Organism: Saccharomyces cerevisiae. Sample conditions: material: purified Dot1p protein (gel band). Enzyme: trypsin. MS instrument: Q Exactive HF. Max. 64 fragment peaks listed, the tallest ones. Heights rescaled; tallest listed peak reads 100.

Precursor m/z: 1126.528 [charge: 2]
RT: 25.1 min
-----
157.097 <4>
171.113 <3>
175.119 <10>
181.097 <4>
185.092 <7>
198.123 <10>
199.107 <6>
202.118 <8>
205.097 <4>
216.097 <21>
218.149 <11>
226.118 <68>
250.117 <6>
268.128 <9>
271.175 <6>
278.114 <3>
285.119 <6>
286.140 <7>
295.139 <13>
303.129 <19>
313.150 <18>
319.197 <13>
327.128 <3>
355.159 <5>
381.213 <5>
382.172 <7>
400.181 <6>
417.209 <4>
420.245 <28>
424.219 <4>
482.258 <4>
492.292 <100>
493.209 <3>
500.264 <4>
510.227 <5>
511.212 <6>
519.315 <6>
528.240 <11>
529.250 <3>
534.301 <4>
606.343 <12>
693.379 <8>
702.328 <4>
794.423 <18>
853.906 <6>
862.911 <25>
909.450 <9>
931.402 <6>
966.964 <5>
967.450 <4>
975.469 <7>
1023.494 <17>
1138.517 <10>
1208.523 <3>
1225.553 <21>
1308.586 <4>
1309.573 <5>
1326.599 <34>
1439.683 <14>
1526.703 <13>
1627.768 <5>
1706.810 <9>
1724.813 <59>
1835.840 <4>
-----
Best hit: TNSPQPTSLTSDNDTSSVTTAK
Probability correct: 99%
Modifications: none | Chemical formula: C90H150N26O41 | Calculated mass: 2251.0452 Da | Intensity explained: 75% | Residues whose order the peaks leave open: T1-N2, A21-K22
Fragment annotation: 218.149 -> y2, 319.197 -> y3, 420.245 -> y4, 519.315 -> y5, 606.343 -> y6, 693.379 -> y7, 794.423 -> y8, 909.450 -> y9, 1023.494 -> y10, 1138.517 -> y11, 1225.553 -> y12, 1326.599 -> y13, 1439.683 -> y14, 1526.703 -> y15, 1627.768 -> y16, 1724.813 -> y17, 862.911 -> y17++, 975.469 -> y19++, 216.097 -> b2, 303.129 -> b3, 400.181 -> b4, 528.240 -> b5, 1208.523 -> y12-NH3, 1308.586 -> y13-H2O, 1309.573 -> y13-NH3, 1706.810 -> y17-H2O, 853.906 -> y17-H2O++, 1835.840 -> y18-NH3, 285.119 -> b3-H2O, 382.172 -> b4-H2O, 510.227 -> b5-H2O, 511.212 -> b5-NH3, 157.097 -> internal SP-CO, 171.113 -> internal PT-CO, 181.097 -> internal PT-H2O, 185.092 -> internal SP, 198.123 -> internal PQ-CO, 199.107 -> internal PT, 226.118 -> internal PQ, 268.128 -> internal PTS-H2O, 286.140 -> internal PTS, 295.139 -> internal SPQ-H2O, 313.150 -> internal SPQ, 424.219 -> internal PQPT